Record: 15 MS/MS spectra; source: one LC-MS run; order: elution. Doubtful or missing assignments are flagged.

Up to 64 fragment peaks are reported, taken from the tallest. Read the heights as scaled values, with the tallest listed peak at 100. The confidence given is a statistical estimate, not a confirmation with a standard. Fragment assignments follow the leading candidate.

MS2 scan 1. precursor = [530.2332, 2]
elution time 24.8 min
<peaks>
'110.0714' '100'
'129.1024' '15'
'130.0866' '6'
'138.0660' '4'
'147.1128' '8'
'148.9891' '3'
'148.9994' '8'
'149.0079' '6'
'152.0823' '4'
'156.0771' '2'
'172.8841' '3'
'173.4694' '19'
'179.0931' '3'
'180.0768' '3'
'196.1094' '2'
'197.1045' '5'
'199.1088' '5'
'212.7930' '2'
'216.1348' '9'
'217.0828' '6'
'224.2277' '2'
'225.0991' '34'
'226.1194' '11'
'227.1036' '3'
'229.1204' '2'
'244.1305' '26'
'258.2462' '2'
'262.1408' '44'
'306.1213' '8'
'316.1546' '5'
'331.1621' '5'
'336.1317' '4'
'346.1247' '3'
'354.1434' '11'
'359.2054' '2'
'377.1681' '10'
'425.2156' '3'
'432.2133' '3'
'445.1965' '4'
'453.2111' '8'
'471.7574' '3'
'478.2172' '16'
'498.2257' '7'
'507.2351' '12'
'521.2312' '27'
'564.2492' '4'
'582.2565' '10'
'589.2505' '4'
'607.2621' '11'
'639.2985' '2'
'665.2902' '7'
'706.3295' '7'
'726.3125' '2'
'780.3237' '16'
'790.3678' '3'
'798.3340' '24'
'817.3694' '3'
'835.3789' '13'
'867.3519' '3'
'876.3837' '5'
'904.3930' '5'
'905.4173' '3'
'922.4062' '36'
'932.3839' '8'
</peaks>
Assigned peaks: y1 (147.1128); y2 (262.1408); y3 (377.1681); y4 (478.2172); y5 (607.2621); y6 (706.3295); y7 (835.3789); y8 (922.4062); b2 (225.0991); b3 (354.1434); b4 (453.2111); b5 (582.2565); b7 (798.3340); y1-18 (129.1024); y1-17 (130.0866); y2-18 (244.1305); y5-18 (589.2505); y7-18 (817.3694); y8-18 (904.3930); b3-18 (336.1317); b5-18 (564.2492); b6-18 (665.2902); b7-18 (780.3237); a2 (197.1045); a4 (425.2156); precursor-18^2+ (521.2312); int. SE (217.0828); int. EV (229.1204); int. SEV (316.1546); int. ETD (346.1247); int. SEVE (445.1965); imm H (110.0714)
Putative peptide: HSEVETDS(+27.99)K
Estimated confidence: probable

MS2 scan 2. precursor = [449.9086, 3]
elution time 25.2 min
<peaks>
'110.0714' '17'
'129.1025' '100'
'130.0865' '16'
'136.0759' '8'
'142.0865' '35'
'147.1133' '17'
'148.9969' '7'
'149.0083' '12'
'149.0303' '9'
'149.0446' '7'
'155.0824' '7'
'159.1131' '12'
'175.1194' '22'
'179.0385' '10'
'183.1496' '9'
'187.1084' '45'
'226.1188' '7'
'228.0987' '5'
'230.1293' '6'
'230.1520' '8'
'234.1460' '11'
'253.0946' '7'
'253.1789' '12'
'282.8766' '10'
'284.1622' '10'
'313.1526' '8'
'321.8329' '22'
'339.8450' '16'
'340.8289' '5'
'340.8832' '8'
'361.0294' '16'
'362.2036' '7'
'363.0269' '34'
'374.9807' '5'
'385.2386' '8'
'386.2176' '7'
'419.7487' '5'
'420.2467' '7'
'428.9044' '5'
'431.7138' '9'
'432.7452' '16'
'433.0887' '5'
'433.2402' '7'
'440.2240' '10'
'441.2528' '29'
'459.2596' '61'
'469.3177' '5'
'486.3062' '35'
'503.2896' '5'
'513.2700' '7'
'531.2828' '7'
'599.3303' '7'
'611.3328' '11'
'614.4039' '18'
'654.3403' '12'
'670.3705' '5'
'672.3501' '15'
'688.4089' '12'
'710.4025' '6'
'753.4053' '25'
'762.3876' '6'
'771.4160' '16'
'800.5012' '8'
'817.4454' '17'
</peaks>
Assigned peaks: y1 (147.1133); y2 (234.1460); y4 (362.2036); y5 (459.2596); y5^2+ (230.1293); y7 (688.4089); y8 (817.4454); b5 (531.2828); y1-18 (129.1025); y1-17 (130.0865); y5-18 (441.2528); b5-18 (513.2700); a1 (159.1131); a2 (230.1520); int. PGA (226.1188); int. PGAS (313.1526)
Putative peptide: K(+58.01)ASSVETKPGASK
Estimated confidence: likely

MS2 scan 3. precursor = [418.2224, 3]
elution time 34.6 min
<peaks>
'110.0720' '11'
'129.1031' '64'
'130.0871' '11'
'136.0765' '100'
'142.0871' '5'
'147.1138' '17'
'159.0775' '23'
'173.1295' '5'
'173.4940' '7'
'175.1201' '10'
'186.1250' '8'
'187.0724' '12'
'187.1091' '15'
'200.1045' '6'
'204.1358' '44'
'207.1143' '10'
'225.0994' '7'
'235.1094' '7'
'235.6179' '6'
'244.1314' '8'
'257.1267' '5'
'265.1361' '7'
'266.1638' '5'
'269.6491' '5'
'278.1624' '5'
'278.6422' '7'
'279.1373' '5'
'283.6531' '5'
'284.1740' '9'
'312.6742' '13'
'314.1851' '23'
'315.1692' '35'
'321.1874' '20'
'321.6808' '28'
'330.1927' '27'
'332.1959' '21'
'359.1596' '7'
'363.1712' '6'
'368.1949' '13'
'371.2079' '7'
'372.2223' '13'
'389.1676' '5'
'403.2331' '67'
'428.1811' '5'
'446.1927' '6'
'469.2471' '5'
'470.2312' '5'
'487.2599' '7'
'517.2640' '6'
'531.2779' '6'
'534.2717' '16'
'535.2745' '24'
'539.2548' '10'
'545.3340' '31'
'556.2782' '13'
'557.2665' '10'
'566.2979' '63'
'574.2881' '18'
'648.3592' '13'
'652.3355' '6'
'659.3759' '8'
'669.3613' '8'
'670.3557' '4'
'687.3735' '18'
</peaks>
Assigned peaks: y1 (147.1138); y2 (204.1358); y3 (332.1959); y4 (403.2331); y5 (566.2979); y5^2+ (283.6531); b2 (244.1314); b4 (487.2599); b5 (574.2881); b6 (687.3735); y1-18 (129.1031); y1-17 (130.0871); y2-18 (186.1250); y2-17 (187.1091); y3-18 (314.1851); y3-17 (315.1692); b4-18 (469.2471); b4-17 (470.2312); b4-17^2+ (235.6179); b5-18 (556.2782); b5-17 (557.2665); b5-18^2+ (278.6422); b5-17^2+ (279.1373); b6-18 (669.3613); a6 (659.3759); int. AQ (200.1045); int. YA-28 (207.1143); int. YA (235.1094); int. AQG (257.1267); int. YAQ (363.1712); imm Y (136.0765)
Putative peptide: K(+58.01)GKDSLYAQGK
Estimated confidence: possible
Other possibilities: KGK(+58.01)DSLYAQGK [unlikely]
Same sequence; the site is what is uncertain.

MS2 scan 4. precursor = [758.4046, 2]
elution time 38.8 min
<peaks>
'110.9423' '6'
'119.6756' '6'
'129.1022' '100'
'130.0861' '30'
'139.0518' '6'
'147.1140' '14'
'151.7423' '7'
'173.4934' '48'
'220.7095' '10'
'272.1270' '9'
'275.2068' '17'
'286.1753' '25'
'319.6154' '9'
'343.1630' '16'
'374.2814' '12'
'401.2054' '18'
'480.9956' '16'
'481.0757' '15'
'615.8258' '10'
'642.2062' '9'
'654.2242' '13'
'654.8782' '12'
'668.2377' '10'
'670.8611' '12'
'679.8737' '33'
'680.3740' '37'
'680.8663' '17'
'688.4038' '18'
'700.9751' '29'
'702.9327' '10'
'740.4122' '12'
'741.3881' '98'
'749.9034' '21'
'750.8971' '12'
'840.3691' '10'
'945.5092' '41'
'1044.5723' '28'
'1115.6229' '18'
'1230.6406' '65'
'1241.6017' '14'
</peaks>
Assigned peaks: y1 (147.1140); y2 (275.2068); y3 (374.2814); y6 (688.4038); y8 (945.5092); y9 (1044.5723); y10 (1115.6229); y11 (1230.6406); y11^2+ (615.8258); b2 (286.1753); b3 (401.2054); b11 (1241.6017); y1-18 (129.1022); y1-17 (130.0861); precursor-17^2+ (749.9034)
Putative peptide: VK(+58.01)DAVEQQGEVKK
Estimated confidence: possible

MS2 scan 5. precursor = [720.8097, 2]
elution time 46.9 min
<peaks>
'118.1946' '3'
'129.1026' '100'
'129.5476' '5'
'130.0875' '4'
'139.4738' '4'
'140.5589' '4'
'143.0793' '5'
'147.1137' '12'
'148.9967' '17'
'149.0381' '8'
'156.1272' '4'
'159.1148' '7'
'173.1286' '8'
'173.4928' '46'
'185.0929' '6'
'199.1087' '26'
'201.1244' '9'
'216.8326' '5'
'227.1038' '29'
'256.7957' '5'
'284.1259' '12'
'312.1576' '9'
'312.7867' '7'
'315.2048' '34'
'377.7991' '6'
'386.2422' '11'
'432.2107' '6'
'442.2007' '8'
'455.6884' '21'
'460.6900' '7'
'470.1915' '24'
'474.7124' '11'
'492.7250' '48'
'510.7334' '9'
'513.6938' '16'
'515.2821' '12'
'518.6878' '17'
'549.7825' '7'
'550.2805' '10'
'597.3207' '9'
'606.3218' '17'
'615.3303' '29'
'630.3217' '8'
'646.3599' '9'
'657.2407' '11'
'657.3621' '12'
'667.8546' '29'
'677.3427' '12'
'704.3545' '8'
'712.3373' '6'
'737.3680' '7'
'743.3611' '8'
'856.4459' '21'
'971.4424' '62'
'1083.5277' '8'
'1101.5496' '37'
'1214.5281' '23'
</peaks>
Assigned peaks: y1 (147.1137); y3 (315.2048); y4 (386.2422); y5 (515.2821); y9 (971.4424); y12 (1214.5281); b2 (227.1038); b3 (284.1259); b5 (470.1915); y1-18 (129.1026); y1-17 (130.0875); y2-17 (201.1244); a2 (199.1087); int. PEDDEA (657.2407)
Putative peptide: PEGGEPEDDEAPAK
Estimated confidence: confident

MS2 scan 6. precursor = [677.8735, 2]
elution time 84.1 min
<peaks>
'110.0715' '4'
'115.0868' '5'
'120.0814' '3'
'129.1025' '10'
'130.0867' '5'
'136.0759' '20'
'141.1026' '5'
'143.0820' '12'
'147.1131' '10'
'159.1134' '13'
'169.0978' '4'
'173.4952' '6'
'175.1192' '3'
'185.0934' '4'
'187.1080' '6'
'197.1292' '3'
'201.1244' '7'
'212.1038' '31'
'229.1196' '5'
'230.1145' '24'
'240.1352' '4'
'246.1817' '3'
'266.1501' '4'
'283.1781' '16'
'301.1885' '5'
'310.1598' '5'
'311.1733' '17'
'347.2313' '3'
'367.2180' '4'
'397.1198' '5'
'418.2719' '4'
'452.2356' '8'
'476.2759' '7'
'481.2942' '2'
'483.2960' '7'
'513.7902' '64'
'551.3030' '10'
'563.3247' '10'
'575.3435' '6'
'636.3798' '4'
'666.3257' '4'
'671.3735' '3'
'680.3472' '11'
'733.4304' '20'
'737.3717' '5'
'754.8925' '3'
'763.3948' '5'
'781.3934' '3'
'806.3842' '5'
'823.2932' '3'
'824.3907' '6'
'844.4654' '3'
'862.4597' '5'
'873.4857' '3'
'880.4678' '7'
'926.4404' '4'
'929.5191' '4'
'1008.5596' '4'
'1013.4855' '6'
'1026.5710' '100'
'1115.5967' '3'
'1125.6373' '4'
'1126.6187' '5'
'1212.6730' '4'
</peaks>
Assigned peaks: y1 (147.1131); y2 (246.1817); y3 (347.2313); y4 (476.2759); y5 (575.3435); y6 (929.5191); y7 (1026.5710); y7^2+ (513.7902); y8 (1125.6373); y8^2+ (563.3247); y9 (1212.6730); b2 (143.0820); b3 (230.1145); y1-18 (129.1025); y1-17 (130.0867); y7-18 (1008.5596); b3-18 (212.1038); b4-18 (311.1733); b7-17 (862.4597); a2 (115.0868); int. SV-28 (159.1134); int. SV-18 (169.0978); int. SV (187.1080); int. VP (197.1292); int. TV (201.1244); int. VE (229.1196); int. PK(+226.08) (452.2356); int. VPK(+226.08) (551.3030); int. PK(+226.08)VE (680.3472); int. PK(+226.08)VET (781.3934); int. PK(+226.08)VETV (880.4678)
Putative peptide: AASVPK(+226.08)VETVK
Estimated confidence: probable

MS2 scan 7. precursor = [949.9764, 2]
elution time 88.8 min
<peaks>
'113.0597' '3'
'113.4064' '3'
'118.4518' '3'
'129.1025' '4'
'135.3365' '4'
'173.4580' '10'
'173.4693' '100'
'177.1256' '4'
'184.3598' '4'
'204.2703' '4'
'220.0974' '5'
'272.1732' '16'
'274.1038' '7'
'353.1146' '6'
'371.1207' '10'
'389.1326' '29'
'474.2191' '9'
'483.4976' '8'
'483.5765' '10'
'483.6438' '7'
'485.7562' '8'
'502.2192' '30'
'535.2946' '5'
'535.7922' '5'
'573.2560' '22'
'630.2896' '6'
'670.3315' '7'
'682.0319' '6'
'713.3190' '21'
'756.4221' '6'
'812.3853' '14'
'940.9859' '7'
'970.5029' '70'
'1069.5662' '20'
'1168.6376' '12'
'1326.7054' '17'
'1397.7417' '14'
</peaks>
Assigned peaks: y2 (272.1732); y8 (970.5029); y9 (1069.5662); y9^2+ (535.2946); y10 (1168.6376); y12 (1326.7054); y13 (1397.7417); b3 (274.1038); b4 (389.1326); b5 (502.2192); b6 (573.2560); b4-18 (371.1207); b8-18 (713.3190); b9-18 (812.3853); a5 (474.2191); precursor-18^2+ (940.9859); y9^2+ isotope (535.7922)
Putative peptide: (+27.99)-STGDIAGTVVPETNKEPR
Estimated confidence: unlikely

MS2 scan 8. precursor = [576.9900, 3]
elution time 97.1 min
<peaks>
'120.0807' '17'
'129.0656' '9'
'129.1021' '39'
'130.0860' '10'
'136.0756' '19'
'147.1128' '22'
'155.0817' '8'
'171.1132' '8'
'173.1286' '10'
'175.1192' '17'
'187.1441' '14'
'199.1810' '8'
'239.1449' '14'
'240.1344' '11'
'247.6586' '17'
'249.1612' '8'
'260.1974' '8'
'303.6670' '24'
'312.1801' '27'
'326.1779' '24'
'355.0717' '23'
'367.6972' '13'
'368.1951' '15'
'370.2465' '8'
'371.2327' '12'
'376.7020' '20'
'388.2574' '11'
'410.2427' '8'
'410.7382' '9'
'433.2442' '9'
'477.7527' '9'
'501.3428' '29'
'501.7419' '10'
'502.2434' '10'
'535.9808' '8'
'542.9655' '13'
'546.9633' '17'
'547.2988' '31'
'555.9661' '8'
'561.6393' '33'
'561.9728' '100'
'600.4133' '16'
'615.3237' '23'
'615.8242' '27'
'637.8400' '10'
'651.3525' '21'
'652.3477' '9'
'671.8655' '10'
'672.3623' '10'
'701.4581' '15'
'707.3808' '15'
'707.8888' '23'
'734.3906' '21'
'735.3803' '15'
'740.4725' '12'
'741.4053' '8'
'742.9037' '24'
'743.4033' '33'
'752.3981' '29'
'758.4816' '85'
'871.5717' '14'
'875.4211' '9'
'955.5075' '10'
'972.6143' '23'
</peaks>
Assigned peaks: y1 (147.1128); y2 (260.1974); y3 (388.2574); y4 (501.3428); y5 (600.4133); y6 (701.4581); y7 (758.4816); y8 (871.5717); y9 (972.6143); b1 (171.1132); b13^2+ (735.3803); y1-18 (129.1021); y1-17 (130.0860); y3-18 (370.2465); y3-17 (371.2327); y7-18 (740.4725)
Putative peptide: (+42.01)-KNPM(+15.99)VETLGTVLQLK
Estimated confidence: possible
Other possibilities: K(+42.01)NPM(+15.99)VETLGTVLQLK [possible]
Same sequence; the site is what is uncertain.

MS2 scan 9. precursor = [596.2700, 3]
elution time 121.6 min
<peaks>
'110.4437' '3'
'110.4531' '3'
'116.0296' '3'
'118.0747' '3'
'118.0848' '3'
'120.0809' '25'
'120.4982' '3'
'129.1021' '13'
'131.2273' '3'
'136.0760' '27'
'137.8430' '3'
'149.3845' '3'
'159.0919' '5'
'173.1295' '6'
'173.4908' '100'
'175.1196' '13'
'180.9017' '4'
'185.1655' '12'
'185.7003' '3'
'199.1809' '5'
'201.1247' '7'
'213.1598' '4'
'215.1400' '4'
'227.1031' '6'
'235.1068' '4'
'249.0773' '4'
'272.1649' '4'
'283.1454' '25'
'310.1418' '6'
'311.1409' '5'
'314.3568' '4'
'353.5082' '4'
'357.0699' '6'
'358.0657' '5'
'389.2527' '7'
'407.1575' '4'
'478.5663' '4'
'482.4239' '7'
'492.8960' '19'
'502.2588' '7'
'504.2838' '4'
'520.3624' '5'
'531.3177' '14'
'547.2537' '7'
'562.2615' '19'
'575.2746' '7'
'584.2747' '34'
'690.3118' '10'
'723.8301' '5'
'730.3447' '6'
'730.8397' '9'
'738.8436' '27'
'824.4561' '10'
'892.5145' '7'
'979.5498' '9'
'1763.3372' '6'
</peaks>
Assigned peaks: y1 (175.1196); y3 (389.2527); y4 (504.2838); y10^2+ (584.2747); y12^2+ (690.3118); y13^2+ (738.8436); y13^3+ (492.8960); y14^3+ (547.2537); b2 (311.1409); y10-18^2+ (575.2746); a2 (283.1454); int. PPD (310.1418); imm F (120.0809); imm Y (136.0760)
Putative peptide: FYPPDPAQLSEDITR + a calcium ion in place of two protons (+37.947 Da) (site open)
Estimated confidence: possible

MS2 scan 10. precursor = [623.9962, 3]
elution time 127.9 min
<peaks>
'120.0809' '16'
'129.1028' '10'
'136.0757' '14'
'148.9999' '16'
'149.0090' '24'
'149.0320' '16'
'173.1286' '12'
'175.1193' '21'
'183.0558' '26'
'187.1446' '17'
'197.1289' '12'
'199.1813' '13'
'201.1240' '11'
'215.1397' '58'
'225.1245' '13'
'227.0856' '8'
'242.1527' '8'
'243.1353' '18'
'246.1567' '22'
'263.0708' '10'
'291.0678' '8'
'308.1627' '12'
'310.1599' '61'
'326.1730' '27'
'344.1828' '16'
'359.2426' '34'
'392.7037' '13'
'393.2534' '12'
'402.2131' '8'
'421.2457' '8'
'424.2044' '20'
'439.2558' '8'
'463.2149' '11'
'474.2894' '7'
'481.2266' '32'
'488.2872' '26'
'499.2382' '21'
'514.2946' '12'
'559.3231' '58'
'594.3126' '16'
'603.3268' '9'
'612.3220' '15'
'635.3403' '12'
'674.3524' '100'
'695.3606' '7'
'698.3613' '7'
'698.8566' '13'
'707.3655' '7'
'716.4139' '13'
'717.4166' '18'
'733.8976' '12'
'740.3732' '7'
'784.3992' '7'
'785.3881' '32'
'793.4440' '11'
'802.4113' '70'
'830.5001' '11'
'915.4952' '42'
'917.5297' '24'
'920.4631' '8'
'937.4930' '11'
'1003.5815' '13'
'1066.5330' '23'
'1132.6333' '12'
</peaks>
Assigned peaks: y1 (175.1193); y2 (246.1567); y3 (359.2426); y4 (488.2872); y5 (559.3231); y6 (674.3524); y7 (802.4113); y8 (915.4952); y9^2+ (635.3403); y11^2+ (707.3655); b2 (243.1353); b3 (344.1828); b5 (514.2946); y7-18 (784.3992); y7-17 (785.3881); y7-18^2+ (392.7037); y11-18^2+ (698.3613); y11-17^2+ (698.8566); b2-18 (225.1245); b3-18 (326.1730); b4-18 (439.2558); b7-18 (937.4930); a2 (215.1397); int. LQ (242.1527); int. GSK(+226.08)-18 (481.2266); int. GSK(+226.08) (499.2382); int. IGSK(+226.08) (612.3220)
Putative peptide: ELTIGSK(+226.08)LQDAEIAR
Estimated confidence: probable

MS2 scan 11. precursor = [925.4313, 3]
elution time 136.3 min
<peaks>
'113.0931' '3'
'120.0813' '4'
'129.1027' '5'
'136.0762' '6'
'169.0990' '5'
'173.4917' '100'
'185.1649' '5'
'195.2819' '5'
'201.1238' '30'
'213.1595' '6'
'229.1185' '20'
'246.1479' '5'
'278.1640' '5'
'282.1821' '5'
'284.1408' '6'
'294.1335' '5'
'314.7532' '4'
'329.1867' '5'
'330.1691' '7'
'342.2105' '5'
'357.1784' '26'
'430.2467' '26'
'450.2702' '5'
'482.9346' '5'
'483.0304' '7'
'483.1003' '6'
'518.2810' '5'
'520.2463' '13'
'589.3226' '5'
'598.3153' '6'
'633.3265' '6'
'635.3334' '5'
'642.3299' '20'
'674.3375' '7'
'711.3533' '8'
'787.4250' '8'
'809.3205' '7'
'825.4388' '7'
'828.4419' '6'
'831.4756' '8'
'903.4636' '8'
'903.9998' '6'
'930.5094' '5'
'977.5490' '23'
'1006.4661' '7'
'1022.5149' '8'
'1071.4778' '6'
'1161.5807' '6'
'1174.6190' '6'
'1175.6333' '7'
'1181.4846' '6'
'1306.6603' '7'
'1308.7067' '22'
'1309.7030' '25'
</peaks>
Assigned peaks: y3 (430.2467); y5 (642.3299); y6 (809.3205); y10 (1181.4846); y19^2+ (1071.4778); b2 (229.1185); b3 (357.1784); b4 (520.2463); b5 (633.3265); b11 (1306.6603); y1-18 (129.1027); y6-98 (711.3533); y19-98^2+ (1022.5149); b8-17 (903.4636); a2 (201.1238); a3 (329.1867); int. ELS (330.1691); imm Y (136.0762)
Putative peptide: DLQYITVSKEELSSGDSLS(+79.97)PDPWK
Estimated confidence: probable

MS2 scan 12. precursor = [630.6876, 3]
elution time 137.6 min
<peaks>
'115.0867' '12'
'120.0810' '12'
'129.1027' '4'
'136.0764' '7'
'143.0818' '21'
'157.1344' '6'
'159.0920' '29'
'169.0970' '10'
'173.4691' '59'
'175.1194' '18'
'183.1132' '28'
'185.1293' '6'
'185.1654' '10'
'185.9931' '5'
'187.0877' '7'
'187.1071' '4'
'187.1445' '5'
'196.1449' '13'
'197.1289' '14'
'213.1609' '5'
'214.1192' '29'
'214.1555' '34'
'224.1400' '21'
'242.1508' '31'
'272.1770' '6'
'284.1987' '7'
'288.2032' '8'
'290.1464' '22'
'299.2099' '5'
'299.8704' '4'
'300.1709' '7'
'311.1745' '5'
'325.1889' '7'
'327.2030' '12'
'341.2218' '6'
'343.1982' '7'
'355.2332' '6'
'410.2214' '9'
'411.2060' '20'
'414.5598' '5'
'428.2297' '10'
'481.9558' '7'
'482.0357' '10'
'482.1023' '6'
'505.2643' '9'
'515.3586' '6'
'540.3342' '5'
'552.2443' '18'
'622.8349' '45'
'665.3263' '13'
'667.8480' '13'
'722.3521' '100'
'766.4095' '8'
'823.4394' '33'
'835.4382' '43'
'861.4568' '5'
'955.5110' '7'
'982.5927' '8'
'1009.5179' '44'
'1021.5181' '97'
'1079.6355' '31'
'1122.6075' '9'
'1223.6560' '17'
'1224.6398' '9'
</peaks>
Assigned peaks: y1 (175.1194); y2 (288.2032); y5 (766.4095); y6 (823.4394); y7 (1009.5179); y7^2+ (505.2643); y8 (1122.6075); y9 (1223.6560); b2 (143.0818); b3 (214.1192); b4 (327.2030); y10-17^2+ (667.8480); a2 (115.0867); a4 (299.2099); int. ALV (284.1987); int. LQT-18 (325.1889); int. VLQ (341.2218); int. LQT (343.1982); int. AALV (355.2332); imm Y (136.0764); imm W (159.0920)
Putative peptide: AAALVLQTIWGYK(+58.01)ELR
Estimated confidence: likely

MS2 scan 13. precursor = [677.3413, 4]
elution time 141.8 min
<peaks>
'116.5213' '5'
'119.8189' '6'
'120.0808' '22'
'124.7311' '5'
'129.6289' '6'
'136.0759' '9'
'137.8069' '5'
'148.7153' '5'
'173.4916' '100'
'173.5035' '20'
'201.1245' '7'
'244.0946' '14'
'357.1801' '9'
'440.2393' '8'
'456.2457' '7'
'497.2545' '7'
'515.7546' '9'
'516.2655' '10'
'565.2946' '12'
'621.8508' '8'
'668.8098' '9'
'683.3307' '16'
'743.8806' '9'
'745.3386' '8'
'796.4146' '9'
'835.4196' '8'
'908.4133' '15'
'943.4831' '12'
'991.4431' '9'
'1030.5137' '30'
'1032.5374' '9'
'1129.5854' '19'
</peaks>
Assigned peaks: y3 (440.2393); y5 (683.3307); y6 (796.4146); y7 (943.4831); y8 (1030.5137); y8^2+ (515.7546); y9 (1129.5854); y9^2+ (565.2946); b7 (745.3386); b8 (908.4133); b12^2+ (668.8098); a2 (201.1245); int. DQ (244.0946); int. DQL (357.1801); int. VDQL (456.2457); imm F (120.0808); imm Y (136.0759)
Putative peptide: IN(+0.98)GDKTDYLTVDQLVSFLNEHQR
Estimated confidence: probable

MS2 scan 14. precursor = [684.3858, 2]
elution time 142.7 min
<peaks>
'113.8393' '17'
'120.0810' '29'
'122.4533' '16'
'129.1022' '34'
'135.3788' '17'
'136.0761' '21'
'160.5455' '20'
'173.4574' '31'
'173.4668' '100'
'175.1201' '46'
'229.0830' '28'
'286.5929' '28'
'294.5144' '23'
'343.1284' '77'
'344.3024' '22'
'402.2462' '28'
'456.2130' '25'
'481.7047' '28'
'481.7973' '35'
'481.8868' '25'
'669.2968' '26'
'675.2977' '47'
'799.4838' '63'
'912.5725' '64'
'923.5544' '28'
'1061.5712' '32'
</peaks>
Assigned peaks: y1 (175.1201); y3 (402.2462); y7 (799.4838); y8 (912.5725); b2 (229.0830); b3 (343.1284); b4 (456.2130)
Putative peptide: (+27.99)-EANLLNAVIVQR
Estimated confidence: probable

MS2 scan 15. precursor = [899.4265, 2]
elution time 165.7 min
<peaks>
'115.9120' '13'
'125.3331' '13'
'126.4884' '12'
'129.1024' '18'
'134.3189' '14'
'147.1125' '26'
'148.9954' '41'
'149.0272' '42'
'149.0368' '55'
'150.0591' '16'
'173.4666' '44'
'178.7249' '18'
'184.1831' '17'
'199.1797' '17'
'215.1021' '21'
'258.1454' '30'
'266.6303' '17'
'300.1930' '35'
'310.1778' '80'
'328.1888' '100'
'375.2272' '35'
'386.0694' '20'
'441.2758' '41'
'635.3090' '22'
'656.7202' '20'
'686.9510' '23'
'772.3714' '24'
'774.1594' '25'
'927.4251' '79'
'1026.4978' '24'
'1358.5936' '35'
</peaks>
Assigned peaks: y1 (147.1125); y3 (375.2272); y5 (635.3090); y7 (927.4251); y8 (1026.4978); b2 (215.1021); b3 (328.1888); b4 (441.2758); b7 (772.3714); y1-18 (129.1024); y2-18 (258.1454); b3-18 (310.1778); a3 (300.1930)
Putative peptide: (+27.99)-VSLLDDTVYEC(+58.01)VVEK
Estimated confidence: probable

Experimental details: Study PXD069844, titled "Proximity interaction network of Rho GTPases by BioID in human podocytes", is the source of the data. The sample material stems from Homo sapiens. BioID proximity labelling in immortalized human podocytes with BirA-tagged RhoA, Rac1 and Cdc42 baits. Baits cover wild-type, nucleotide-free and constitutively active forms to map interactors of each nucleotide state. Doxycycline-induced BirA-Rho GTPase, 50 uM biotin 16 h, RIPA lysis, streptavidin pulldown, gel stacking band, trypsin digestion, nanoLC 3 h gradient, Orbitrap Fusion HCD, Mascot search. Recorded for this sample: material: immortalized podocytes, streptavidin pulldown; treatment: BioID bait Rac1; genotype: wild type. Proteins were proteolysed with trypsin. The data come from Orbitrap Fusion.